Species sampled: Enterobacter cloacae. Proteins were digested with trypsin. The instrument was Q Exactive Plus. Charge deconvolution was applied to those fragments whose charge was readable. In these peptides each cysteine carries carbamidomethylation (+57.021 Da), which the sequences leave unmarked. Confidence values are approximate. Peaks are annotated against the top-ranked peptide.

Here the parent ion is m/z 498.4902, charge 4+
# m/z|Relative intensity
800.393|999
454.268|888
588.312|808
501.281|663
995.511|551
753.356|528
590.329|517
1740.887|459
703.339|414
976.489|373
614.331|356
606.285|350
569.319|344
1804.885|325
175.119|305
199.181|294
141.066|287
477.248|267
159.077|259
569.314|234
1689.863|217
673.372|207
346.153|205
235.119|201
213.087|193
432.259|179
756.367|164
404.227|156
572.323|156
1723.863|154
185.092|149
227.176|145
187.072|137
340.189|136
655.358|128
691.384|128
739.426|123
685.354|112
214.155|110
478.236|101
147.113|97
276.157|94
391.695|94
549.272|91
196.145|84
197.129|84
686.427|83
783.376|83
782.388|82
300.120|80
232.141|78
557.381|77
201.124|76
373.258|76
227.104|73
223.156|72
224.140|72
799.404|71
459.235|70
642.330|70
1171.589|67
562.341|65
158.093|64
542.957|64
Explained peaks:
175.119: y1
232.141: y2
432.259: y4
569.314: y5
739.426: y7
1689.863: y14
1804.885: y15
187.072: b2
606.285: b16³⁺
158.093: y1-NH3
276.157: y5-H2O²⁺
1740.887: y15-CH4SO
159.077: a2
Likeliest peptide: GEDLREQNYM[+15.9949]GIHTVGR
ID confidence: highly likely, 90%
Mods: oxidation on M10
Chemical formula: C82H131N27O29S
Precursor error: -0.5 ppm
Intensity explained: 20%
Backbone bonds with an ion: 7 of 16
Neutral mass: 1989.932 Da
Order taken from the database: G1-E2, L4-M10, G11-I12, T14-V15